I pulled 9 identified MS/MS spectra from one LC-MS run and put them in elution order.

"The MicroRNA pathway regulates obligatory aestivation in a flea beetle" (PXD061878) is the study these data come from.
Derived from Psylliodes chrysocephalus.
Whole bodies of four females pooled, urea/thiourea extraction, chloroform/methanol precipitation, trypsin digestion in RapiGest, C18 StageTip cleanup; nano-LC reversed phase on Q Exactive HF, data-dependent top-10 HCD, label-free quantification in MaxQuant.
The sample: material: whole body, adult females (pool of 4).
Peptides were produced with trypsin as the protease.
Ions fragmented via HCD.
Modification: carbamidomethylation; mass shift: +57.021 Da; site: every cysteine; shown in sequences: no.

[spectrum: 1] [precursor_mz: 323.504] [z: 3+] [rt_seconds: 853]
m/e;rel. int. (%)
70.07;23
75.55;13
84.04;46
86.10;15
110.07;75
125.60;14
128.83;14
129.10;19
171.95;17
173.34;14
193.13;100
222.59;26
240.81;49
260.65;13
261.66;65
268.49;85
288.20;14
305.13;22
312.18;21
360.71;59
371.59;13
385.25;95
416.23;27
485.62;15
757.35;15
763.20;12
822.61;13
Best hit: M[+15.9949]TPTHPIR, 99%
Calculated monoisotopic mass: 967.4909 Da; Share of listed intensity explained: 58%; Organism: Psylliodes chrysocephalus; Residues the ladder does not order: M1-T2, I7-R8
Matched peaks: 70.07 -> immonium P; 86.10 -> immonium L/I; 110.07 -> immonium H; 193.13 -> y3++; 240.81 -> y6+++; 261.66 -> y4++; 288.20 -> y2+; 312.18 -> y5++; 360.71 -> y6++; 385.25 -> y3+

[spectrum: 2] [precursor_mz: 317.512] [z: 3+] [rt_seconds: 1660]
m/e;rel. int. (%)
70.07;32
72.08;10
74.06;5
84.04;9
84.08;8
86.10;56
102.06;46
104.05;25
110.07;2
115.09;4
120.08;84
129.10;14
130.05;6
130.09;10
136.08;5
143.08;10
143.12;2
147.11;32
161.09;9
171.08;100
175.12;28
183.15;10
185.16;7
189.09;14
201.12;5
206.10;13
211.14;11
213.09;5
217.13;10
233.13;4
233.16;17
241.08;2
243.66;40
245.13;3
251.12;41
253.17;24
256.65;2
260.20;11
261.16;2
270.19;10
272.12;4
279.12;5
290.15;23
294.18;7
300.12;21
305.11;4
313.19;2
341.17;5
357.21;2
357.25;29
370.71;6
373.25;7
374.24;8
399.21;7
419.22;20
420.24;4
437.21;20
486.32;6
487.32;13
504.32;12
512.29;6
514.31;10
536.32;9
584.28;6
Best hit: LRPFFDR, 99%
Calculated monoisotopic mass: 949.5134 Da; Share of listed intensity explained: 34%; Organism: Psylliodes chrysocephalus; Residues the ladder does not order: none
Matched peaks: 70.07 -> immonium P; 86.10 -> immonium L/I; 120.08 -> immonium F; 175.12 -> y1+; 253.17 -> b2-NH3+; 270.19 -> b2+; 290.15 -> y2+; 341.17 -> y5++; 419.22 -> y6++; 437.21 -> y3+; 486.32 -> a4+; 514.31 -> b4+; 584.28 -> y4+

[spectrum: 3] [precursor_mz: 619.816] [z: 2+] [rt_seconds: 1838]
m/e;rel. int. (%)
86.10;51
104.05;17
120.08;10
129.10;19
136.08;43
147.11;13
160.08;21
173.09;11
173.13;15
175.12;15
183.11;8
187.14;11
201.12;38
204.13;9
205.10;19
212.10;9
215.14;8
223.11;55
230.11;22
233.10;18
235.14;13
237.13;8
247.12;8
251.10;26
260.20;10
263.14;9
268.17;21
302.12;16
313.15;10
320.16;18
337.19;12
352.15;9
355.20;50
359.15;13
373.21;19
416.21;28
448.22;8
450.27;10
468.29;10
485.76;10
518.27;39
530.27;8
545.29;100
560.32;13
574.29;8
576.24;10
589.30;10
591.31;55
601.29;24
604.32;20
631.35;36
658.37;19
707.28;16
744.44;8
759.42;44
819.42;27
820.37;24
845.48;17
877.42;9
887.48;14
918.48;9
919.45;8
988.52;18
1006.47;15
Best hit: SYTQTIPLCR, 99%
Calculated monoisotopic mass: 1237.6125 Da; Share of listed intensity explained: 33%; Organism: Psylliodes chrysocephalus; Residues the ladder does not order: S1-Y2, P7-C9
Matched peaks: 86.10 -> immonium L/I; 136.08 -> immonium Y; 175.12 -> y1+; 223.11 -> a2+; 233.10 -> b2-H2O+; 251.10 -> b2+; 352.15 -> b3+; 485.76 -> y8-H2O++; 545.29 -> y4+; 658.37 -> y5+; 759.42 -> y6+; 887.48 -> y7+; 988.52 -> y8+

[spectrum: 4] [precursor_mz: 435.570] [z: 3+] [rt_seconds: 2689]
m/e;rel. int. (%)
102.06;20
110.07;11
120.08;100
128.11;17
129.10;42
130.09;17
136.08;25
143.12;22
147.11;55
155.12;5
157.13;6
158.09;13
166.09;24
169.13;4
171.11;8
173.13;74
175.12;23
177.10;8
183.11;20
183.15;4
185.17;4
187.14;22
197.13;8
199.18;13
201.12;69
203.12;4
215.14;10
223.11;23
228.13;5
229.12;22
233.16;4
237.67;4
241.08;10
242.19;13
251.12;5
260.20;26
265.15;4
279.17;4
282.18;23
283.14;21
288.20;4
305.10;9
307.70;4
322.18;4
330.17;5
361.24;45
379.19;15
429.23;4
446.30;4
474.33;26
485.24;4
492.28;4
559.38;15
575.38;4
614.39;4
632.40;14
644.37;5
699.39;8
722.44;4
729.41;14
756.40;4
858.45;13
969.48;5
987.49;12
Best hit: VTVEEDGTITIK, 99%
Calculated monoisotopic mass: 1303.6871 Da; Share of listed intensity explained: 55%; Organism: Psylliodes chrysocephalus; Residues the ladder does not order: V1-T2, V3-E4, E5-D6
Matched peaks: 102.06 -> immonium E; 129.10 -> y1-H2O+; 130.09 -> y1-NH3+; 147.11 -> y1+; 173.13 -> a2+; 183.11 -> b2-H2O+; 187.14 -> int. TI-CO; 197.13 -> int. TI-H2O; 201.12 -> b2+; 215.14 -> int. TI; 229.12 -> int. VE; 237.67 -> y4++; 242.19 -> y2-H2O+; 260.20 -> y2+; 282.18 -> b3-H2O+; 307.70 -> y6-H2O++; 330.17 -> int. TVE; 361.24 -> y3+; 429.23 -> b4+; 474.33 -> y4+; 575.38 -> y5+; 614.39 -> y6-H2O+; 632.40 -> y6+; 729.41 -> y7-H2O+; 987.49 -> y9-H2O+

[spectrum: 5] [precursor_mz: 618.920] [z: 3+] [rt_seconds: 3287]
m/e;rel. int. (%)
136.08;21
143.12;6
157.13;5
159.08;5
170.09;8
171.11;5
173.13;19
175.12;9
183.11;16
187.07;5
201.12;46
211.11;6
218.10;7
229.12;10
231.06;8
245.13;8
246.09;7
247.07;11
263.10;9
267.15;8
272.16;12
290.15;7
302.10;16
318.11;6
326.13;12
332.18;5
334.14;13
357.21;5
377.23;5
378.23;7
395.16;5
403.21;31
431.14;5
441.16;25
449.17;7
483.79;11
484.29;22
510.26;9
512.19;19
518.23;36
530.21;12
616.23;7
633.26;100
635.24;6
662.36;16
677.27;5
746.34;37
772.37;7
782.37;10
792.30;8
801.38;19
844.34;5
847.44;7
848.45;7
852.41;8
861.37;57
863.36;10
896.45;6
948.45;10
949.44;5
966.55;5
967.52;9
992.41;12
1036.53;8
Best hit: EVDDAFDAMDIDDNNR, 99%
Calculated monoisotopic mass: 1853.7374 Da; Share of listed intensity explained: 61%; Organism: Psylliodes chrysocephalus; Residues the ladder does not order: E1-V2, D3-A5
Matched peaks: 159.08 -> int. DA-CO; 175.12 -> y1+; 187.07 -> int. DA; 201.12 -> a2+; 211.11 -> b2-H2O+; 229.12 -> b2+; 231.06 -> int. DD; 247.07 -> int. MD; 263.10 -> int. FD; 302.10 -> int. DDA; 318.11 -> int. DAM; 326.13 -> b3-H2O+; 334.14 -> int. DAF; 403.21 -> y3+; 441.16 -> b4-H2O+; 449.17 -> int. DDAF; 512.19 -> b5-H2O+; 518.23 -> y4+; 530.21 -> b5+; 616.23 -> y5-NH3+; 633.26 -> y5+; 677.27 -> b6+; 746.34 -> y6+; 792.30 -> b7+; 844.34 -> y7-NH3+; 861.37 -> y7+; 992.41 -> y8+

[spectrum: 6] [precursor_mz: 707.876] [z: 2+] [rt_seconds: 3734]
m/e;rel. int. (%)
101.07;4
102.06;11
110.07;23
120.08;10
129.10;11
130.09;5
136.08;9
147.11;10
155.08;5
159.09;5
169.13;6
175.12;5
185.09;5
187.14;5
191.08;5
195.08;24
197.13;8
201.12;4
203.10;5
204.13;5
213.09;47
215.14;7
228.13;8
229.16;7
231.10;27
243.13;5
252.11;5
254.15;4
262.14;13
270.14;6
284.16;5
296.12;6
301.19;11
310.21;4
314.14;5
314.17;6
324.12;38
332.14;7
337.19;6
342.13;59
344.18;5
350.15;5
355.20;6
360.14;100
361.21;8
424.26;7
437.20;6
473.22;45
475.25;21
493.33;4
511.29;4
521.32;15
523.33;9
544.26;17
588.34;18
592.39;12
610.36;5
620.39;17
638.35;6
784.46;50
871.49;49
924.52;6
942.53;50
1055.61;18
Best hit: [+42.0106]-STELASPVLNVDK, 99%
Calculated monoisotopic mass: 1413.7351 Da; Share of listed intensity explained: 72%; Organism: Psylliodes chrysocephalus; Residues the ladder does not order: S1-T2, P7-V8
Matched peaks: 102.06 -> a1+; 129.10 -> y1-H2O+; 130.09 -> y1-NH3+; 147.11 -> y1+; 169.13 -> int. PV-CO; 185.09 -> int. SP; 197.13 -> int. PV; 203.10 -> a2+; 213.09 -> b2-H2O+; 215.14 -> int. EL-CO; 228.13 -> int. LN; 231.10 -> b2+; 243.13 -> int. EL; 262.14 -> y2+; 284.16 -> int. SPV; 310.21 -> int. PVL; 314.17 -> int. ELA; 332.14 -> a3+; 342.13 -> b3-H2O+; 344.18 -> y3-NH3+; 355.20 -> int. ASPV; 360.14 -> b3+; 361.21 -> y3+; 424.26 -> int. PVLN; 473.22 -> b4+; 475.25 -> y4+; 523.33 -> int. PVLNV; 544.26 -> b5+; 588.34 -> y5+; 638.35 -> int. PVLNVD; 784.46 -> y7+; 871.49 -> y8+; 924.52 -> y9-H2O+; 942.53 -> y9+; 1055.61 -> y10+

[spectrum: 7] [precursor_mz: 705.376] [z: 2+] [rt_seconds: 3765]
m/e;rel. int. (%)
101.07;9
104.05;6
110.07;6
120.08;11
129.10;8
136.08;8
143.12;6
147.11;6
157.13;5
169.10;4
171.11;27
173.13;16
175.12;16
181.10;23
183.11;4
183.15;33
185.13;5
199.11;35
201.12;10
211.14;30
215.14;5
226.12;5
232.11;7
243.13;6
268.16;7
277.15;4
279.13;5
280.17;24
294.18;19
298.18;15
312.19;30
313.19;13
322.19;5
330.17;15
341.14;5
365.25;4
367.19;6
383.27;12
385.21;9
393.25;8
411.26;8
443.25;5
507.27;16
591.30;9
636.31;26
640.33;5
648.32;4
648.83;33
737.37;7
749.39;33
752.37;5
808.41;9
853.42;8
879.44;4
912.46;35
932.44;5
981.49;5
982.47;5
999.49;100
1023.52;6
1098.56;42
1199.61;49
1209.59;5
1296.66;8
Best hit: LPTVSYLENAFR, 99%
Calculated monoisotopic mass: 1408.7351 Da; Share of listed intensity explained: 81%; Organism: Psylliodes chrysocephalus; Residues the ladder does not order: N9-A10
Matched peaks: 120.08 -> immonium F; 136.08 -> immonium Y; 171.11 -> int. PT-CO; 173.13 -> int. TV-CO; 175.12 -> y1+; 181.10 -> int. PT-H2O; 183.11 -> int. TV-H2O; 183.15 -> a2+; 199.11 -> int. PT; 201.12 -> int. TV; 211.14 -> b2+; 215.14 -> int. LE-CO; 243.13 -> int. LE; 277.15 -> int. YL; 280.17 -> int. PTV-H2O; 294.18 -> b3-H2O+; 298.18 -> int. PTV; 312.19 -> b3+; 322.19 -> y2+; 383.27 -> a4+; 385.21 -> int. PTVS; 393.25 -> b4-H2O+; 411.26 -> b4+; 507.27 -> y4+; 591.30 -> y10-H2O++; 636.31 -> y5+; 640.33 -> y11-NH3++; 648.83 -> y11++; 749.39 -> y6+; 912.46 -> y7+; 981.49 -> y8-H2O+; 982.47 -> y8-NH3+; 999.49 -> y8+; 1098.56 -> y9+; 1199.61 -> y10+; 1296.66 -> y11+

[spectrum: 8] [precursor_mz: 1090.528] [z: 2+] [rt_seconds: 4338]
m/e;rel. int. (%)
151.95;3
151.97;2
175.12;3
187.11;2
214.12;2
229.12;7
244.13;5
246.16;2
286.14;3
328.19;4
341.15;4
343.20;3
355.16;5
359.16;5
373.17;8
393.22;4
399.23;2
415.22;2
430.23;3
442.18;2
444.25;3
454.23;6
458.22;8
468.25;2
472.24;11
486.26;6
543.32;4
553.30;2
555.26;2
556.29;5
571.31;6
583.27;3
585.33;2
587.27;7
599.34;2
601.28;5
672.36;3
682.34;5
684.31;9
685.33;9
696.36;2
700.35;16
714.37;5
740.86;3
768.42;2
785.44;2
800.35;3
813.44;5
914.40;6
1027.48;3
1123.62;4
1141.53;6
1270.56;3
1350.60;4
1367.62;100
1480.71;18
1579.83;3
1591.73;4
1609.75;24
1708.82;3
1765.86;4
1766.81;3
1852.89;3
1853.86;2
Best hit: IDVSGVELPENLNDEYFAR, 99%
Calculated monoisotopic mass: 2179.0433 Da; Share of listed intensity explained: 80%; Organism: Psylliodes chrysocephalus; Residues the ladder does not order: I1-D2
Matched peaks: 175.12 -> y1+; 187.11 -> int. VS; 229.12 -> b2+; 244.13 -> int. VSG; 246.16 -> y2+; 286.14 -> int. GVE; 328.19 -> b3+; 341.15 -> int. PEN; 343.20 -> int. VSGV; 359.16 -> int. DVSG; 373.17 -> int. SGVE; 393.22 -> y3+; 399.23 -> int. GVEL; 415.22 -> b4+; 444.25 -> a5+; 454.23 -> b5-H2O+; 472.24 -> b5+; 543.32 -> a6+; 553.30 -> b6-H2O+; 556.29 -> y4+; 571.31 -> b6+; 672.36 -> a7+; 682.34 -> b7-H2O+; 684.31 -> y11++; 685.33 -> y5+; 700.35 -> b7+; 740.86 -> y12++; 785.44 -> a8+; 800.35 -> y6+; 813.44 -> b8+; 914.40 -> y7+; 1027.48 -> y8+; 1141.53 -> y9+; 1270.56 -> y10+; 1350.60 -> y11-NH3+; 1367.62 -> y11+; 1480.71 -> y12+; 1591.73 -> y13-H2O+; 1609.75 -> y13+; 1708.82 -> y14+; 1852.89 -> y16+

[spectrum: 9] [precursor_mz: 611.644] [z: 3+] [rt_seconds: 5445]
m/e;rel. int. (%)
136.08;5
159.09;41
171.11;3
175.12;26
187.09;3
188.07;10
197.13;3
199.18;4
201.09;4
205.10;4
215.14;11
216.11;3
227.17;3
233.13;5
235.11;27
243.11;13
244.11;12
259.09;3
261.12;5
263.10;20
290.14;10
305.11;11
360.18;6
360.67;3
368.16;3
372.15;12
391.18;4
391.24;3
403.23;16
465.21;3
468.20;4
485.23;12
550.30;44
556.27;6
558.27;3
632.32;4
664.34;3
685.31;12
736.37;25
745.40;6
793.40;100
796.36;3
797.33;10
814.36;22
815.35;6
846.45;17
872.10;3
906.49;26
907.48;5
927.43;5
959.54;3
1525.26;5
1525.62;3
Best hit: NQELAEELLGWFLDR, 99%
Calculated monoisotopic mass: 1831.9105 Da; Share of listed intensity explained: 71%; Organism: Psylliodes chrysocephalus; Residues the ladder does not order: N1-Q2
Matched peaks: 159.09 -> immonium W; 171.11 -> int. LG; 175.12 -> y1+; 199.18 -> int. LL-CO; 201.09 -> int. AE; 216.11 -> int. GW-CO; 227.17 -> int. LL; 243.11 -> b2+; 244.11 -> int. GW; 259.09 -> int. EE; 290.14 -> y2+; 360.18 -> y5-NH3++; 372.15 -> b3+; 403.23 -> y3+; 468.20 -> b4-NH3+; 485.23 -> b4+; 550.30 -> y4+; 556.27 -> b5+; 685.31 -> b6+; 736.37 -> y5+; 793.40 -> y6+; 796.36 -> b7-H2O+; 797.33 -> b7-NH3+; 814.36 -> b7+; 906.49 -> y7+; 927.43 -> b8+